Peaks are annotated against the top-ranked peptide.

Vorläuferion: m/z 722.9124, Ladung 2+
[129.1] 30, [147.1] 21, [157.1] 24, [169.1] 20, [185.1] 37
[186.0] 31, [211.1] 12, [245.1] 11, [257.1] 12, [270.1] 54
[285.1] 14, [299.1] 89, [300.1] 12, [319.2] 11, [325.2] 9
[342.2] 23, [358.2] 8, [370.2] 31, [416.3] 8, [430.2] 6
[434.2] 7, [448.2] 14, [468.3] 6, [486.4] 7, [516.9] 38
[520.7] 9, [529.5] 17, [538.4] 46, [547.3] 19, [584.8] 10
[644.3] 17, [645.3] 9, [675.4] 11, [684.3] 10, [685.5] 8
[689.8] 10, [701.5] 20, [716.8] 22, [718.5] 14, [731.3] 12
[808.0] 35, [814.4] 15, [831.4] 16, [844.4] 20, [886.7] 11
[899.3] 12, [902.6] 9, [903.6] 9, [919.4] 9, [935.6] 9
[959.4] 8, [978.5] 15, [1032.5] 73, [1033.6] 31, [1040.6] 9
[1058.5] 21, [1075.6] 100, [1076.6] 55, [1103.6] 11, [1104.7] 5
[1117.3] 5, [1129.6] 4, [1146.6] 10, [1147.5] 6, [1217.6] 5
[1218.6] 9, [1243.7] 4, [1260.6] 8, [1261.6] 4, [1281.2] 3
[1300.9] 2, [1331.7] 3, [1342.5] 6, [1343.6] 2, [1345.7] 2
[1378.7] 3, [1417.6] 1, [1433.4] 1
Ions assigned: 147.1 y1 +K | 319.2 y3 +AT | 448.2 y4 +E | 547.3 y5 +V | 718.5 y6 +K(+43.01) | 831.4 y7 +I | 416.3 y7²⁺ | 978.5 y8 +F | 1075.6 y9 +P | 538.4 y9²⁺ | 1146.6 y10 +A | 1260.6 y11 +N | 1331.7 y12 +A | 185.1 b2 +LA | 299.1 b3 +N | 370.2 b4 +A | 129.1 y1-H2O | 430.2 y4-H2O | 814.4 y7-NH3 | 1129.6 y10-NH3 | 1243.7 y11-NH3 | 157.1 a2 | 342.2 a4 | 1076.6 y9 M+1 | 1147.5 y10 M+1 | 1261.6 y11 M+1
Rank 1: LANAPFIK(+43.01)VEATK, fairly confident, 90%
Calculated monoisotopic mass: 1443.8086 Da; Backbone bonds with an ion: 11 of 12; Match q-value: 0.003; Neutral mass: 1443.810 Da; Residues whose order the peaks leave open: A11-T12

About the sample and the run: Cleaved with trypsin. The fragmentation method was HCD, and the measurements were made on Orbitrap Fusion. Fragment tolerance: 0.5 m/z.